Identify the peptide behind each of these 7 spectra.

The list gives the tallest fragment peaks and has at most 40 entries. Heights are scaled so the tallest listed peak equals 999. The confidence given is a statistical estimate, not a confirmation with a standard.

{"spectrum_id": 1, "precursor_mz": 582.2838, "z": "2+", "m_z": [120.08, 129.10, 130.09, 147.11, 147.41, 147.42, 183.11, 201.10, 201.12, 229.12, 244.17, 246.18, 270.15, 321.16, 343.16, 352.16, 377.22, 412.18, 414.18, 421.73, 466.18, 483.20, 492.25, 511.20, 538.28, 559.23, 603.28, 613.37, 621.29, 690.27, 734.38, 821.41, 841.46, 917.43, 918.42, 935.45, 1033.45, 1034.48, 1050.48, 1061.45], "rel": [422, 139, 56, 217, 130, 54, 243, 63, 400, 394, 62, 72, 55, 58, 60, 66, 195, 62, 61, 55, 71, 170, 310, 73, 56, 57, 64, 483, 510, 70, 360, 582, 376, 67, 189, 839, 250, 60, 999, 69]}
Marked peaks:
mz,ion
147.11,y1+
246.18,y2+
377.22,y3+
492.25,y4+
621.29,y5+
734.38,y6+
821.41,y7+
935.45,y8+
1050.48,y9+
229.12,b2+
343.16,b3+
129.10,y1-H2O+
130.09,y1-NH3+
603.28,y5-H2O+
918.42,y8-NH3+
1033.45,y9-NH3+
412.18,b4-H2O+
201.12,a2+
Candidate: LDNSLEDMVK
Estimated confidence: very strong, 99%
Competing matches: none in contention
Molecular formula: C48H82N12O19S
Calculated monoisotopic mass: 1162.5540 Da
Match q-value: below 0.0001
Protein's organism: Trichoplusia ni

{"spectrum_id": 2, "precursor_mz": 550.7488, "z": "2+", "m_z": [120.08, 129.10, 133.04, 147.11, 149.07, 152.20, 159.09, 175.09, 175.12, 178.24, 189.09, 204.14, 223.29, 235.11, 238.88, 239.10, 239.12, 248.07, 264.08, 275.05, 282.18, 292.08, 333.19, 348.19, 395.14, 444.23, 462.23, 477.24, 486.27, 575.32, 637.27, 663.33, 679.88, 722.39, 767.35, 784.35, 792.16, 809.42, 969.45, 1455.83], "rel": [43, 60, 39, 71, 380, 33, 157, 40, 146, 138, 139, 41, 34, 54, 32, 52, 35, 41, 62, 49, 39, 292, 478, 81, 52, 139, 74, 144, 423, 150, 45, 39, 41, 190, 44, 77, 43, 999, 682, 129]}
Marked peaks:
mz,ion
147.11,y1+
333.19,y2+
462.23,y3+
575.32,y4+
722.39,y5+
809.42,y6+
969.45,y7+
292.08,b2+
129.10,y1-H2O+
444.23,y3-H2O+
264.08,a2+
235.11,int SF
248.07,int C(+57.02)S
348.19,int SFL
395.14,int C(+57.02)SF
477.24,int SFLE
120.08,immonium F
133.04,immonium C(cam)
159.09,immonium W
Candidate: MC(+57.02)SFLEWK
Estimated confidence: very strong, 99%
Competing matches: none in contention
Molecular formula: C50H73N11O13S2
Calculated monoisotopic mass: 1099.4831 Da
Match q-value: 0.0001

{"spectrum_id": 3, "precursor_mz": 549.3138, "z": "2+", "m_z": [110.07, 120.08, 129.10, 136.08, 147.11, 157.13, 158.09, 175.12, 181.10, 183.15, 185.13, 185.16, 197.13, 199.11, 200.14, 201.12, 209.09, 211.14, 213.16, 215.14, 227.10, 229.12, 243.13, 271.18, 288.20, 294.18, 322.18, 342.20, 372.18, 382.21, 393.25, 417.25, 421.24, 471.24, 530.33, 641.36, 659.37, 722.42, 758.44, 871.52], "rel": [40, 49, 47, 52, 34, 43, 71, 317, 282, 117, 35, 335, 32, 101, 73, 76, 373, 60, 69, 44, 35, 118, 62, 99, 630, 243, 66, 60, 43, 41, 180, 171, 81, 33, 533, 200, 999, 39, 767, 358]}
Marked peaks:
mz,ion
175.12,y1+
288.20,y2+
417.25,y3+
530.33,y4+
659.37,y5+
758.44,y6+
871.52,y7+
227.10,b2+
158.09,y1-NH3+
271.18,y2-NH3+
641.36,y5-H2O+
209.09,b2-H2O+
322.18,b3-H2O+
421.24,b4-H2O+
199.11,a2+
183.15,int PI-CO
185.16,int IV-CO
201.12,int VE-CO
211.14,int PI
213.16,int IV
215.14,int EI-CO
229.12,int VE
243.13,int EI
342.20,int IVE
372.18,int EIE
471.24,int VEIE
Candidate: EPIVEIEIR
Estimated confidence: very strong, 99%
Competing matches: none in contention
Molecular formula: C49H84N12O16
Calculated monoisotopic mass: 1096.6128 Da
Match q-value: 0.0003
Protein's organism: Spodoptera frugiperda

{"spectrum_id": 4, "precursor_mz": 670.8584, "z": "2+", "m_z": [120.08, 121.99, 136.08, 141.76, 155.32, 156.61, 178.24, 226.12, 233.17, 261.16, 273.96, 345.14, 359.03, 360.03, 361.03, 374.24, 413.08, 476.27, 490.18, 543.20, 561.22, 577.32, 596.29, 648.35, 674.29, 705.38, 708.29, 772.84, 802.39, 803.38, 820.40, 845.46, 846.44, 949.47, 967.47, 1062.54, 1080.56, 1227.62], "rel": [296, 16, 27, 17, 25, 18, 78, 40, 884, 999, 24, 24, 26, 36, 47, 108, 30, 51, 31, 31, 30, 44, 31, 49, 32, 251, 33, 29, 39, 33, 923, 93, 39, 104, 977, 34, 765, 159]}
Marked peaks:
mz,ion
476.27,y4+
577.32,y5+
648.35,y6+
705.38,y7+
820.40,y8+
967.47,y9+
1080.56,y10+
1227.62,y11+
261.16,b2+
374.24,b3+
802.39,y8-H2O+
803.38,y8-NH3+
949.47,y9-H2O+
1062.54,y10-H2O+
233.17,a2+
345.14,int DGAT
120.08,immonium F
Candidate: IFLFDGATSELK
Estimated confidence: very strong, 99%
Competing matches: none in contention
Molecular formula: C63H97N13O19
Calculated monoisotopic mass: 1339.7024 Da
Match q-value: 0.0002

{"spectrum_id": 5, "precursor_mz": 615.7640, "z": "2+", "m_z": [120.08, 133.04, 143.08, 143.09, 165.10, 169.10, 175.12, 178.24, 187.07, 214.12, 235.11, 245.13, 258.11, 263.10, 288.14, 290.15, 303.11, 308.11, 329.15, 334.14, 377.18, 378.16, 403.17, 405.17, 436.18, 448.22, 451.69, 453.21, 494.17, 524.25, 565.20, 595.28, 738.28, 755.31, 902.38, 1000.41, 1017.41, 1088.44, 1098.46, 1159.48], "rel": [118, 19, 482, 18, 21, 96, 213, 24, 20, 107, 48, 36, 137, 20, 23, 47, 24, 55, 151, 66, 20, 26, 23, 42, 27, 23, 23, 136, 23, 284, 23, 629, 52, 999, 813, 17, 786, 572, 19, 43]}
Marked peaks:
mz,ion
175.12,y1+
290.15,y2+
453.21,y3+
524.25,y4+
595.28,y5+
755.31,y6+
378.16,y6++
902.38,y7+
451.69,y7++
1017.41,y8+
1088.44,y9+
1159.48,y10+
143.08,b2+
214.12,b3+
329.15,b4+
436.18,y3-NH3+
738.28,y6-NH3+
187.07,int AD
235.11,int AY
258.11,int AAD
263.10,int DF
303.11,int C(+57.02)AA
308.11,int FC(+57.02)
334.14,int ADF
405.17,int AADF
494.17,int ADFC(+57.02)
120.08,immonium F
133.04,immonium C(cam)
Candidate: AAADFC(+57.02)AAYDR
Estimated confidence: very strong, 99%
Competing matches: none in contention
Molecular formula: C52H75N15O18S
Calculated monoisotopic mass: 1229.5135 Da
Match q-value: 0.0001
Protein's organism: Trichoplusia ni

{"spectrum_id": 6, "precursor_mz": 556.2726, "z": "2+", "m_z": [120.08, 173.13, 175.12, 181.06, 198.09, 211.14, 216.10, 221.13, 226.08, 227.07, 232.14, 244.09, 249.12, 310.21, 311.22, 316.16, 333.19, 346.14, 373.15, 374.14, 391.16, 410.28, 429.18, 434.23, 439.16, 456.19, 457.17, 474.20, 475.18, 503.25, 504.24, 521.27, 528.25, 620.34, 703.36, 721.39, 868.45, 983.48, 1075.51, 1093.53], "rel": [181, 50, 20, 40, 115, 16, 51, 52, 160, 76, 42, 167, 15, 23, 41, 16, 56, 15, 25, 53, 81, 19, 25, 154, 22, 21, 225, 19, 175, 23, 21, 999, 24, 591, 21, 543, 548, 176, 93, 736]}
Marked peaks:
mz,ion
175.12,y1+
232.14,y2+
333.19,y3+
434.23,y4+
521.27,y5+
620.34,y6+
721.39,y7+
868.45,y8+
983.48,y9+
244.09,b2+
391.16,b3+
316.16,y3-NH3+
503.25,y5-H2O+
504.24,y5-NH3+
703.36,y7-H2O+
226.08,b2-H2O+
227.07,b2-NH3+
373.15,b3-H2O+
374.14,b3-NH3+
474.20,b4-H2O+
475.18,b4-NH3+
216.10,a2+
221.13,int FT-CO
249.12,int FT
120.08,immonium F
Candidate: QDFTVSTTGR
Estimated confidence: very strong, 99%
Competing matches: none in contention
Molecular formula: C46H74N14O18
Calculated monoisotopic mass: 1110.5306 Da
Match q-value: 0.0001
Protein's organism: Trichoplusia ni

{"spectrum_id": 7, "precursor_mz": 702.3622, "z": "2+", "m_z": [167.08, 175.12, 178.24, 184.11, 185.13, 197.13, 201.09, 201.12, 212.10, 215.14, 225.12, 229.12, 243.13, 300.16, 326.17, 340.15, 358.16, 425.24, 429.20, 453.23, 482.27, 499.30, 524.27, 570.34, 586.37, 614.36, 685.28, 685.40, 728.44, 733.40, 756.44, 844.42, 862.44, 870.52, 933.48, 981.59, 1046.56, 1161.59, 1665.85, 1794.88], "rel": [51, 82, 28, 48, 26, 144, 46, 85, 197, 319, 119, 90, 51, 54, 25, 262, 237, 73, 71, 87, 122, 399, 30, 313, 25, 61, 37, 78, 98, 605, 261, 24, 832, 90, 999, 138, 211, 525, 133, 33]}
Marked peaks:
mz,ion
175.12,y1+
499.30,y4+
570.34,y5+
733.40,y6+
862.44,y7+
933.48,y8+
1046.56,y9+
1161.59,y10+
243.13,b2+
358.16,b3+
482.27,y4-NH3+
225.12,b2-H2O+
340.15,b3-H2O+
453.23,b4-H2O+
524.27,b5-H2O+
215.14,a2+
184.11,int PN-CO
185.13,int LA
201.09,int AE
201.12,int ID-CO
212.10,int PN
229.12,int ID
300.16,int DLA
429.20,int DLAE
Candidate: EIDLAEYAPNLR
Estimated confidence: very strong, 99%
Competing matches: none in contention
Molecular formula: C62H98N16O21
Calculated monoisotopic mass: 1402.7092 Da
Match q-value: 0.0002

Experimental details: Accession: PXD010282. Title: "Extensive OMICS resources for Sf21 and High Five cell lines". Species listed for the study: Spodoptera frugiperda and Trichoplusia ni. Digestion enzyme: trypsin. Fragment m/z values are singly charged equivalents where a charge could be assigned, and as recorded otherwise.